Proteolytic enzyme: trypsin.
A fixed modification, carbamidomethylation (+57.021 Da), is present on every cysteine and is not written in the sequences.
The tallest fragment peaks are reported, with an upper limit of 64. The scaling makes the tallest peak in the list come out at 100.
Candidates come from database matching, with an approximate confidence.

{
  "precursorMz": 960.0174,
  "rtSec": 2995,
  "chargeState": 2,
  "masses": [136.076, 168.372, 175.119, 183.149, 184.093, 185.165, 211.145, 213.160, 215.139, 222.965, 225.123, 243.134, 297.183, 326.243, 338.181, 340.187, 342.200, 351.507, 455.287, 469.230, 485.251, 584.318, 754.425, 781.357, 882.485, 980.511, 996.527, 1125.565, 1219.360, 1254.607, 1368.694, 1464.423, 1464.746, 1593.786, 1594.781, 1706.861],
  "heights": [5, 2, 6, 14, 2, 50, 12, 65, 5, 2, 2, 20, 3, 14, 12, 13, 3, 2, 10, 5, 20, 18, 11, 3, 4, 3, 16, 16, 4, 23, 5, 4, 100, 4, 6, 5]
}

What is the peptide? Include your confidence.
LVLEPLEENQGIVFYR
Match probability: 99%

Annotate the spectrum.
ion	m/z
imm Y	136.08
y1	175.12
int(PL-CO)	183.15
a2	185.17
int(PL)	211.15
b2	213.16
int(LE-CO)	215.14
int(LE-H2O)	225.12
int(LE)	243.13
b3	326.24
y2	338.18
int(LEP)	340.19
int(VLE)	342.20
b4	455.29
int(EPLE)	469.23
y3	485.25
y4	584.32
y6	754.43
y7	882.49
y8	996.53
y9	1125.57
y10	1254.61
y12	1464.75
y13	1593.79
y13 iso1	1594.78
y14	1706.86

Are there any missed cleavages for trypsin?
No.

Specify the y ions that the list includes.
y1, y2, y3, y4, y6, y7, y8, y9, y10, y12, y13 and y14.

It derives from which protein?
UDP-3-O-acyl-N-acetylglucosamine deacetylase (lpxC, Q9ZM50, Helicobacter pylori), residues 25 to 40.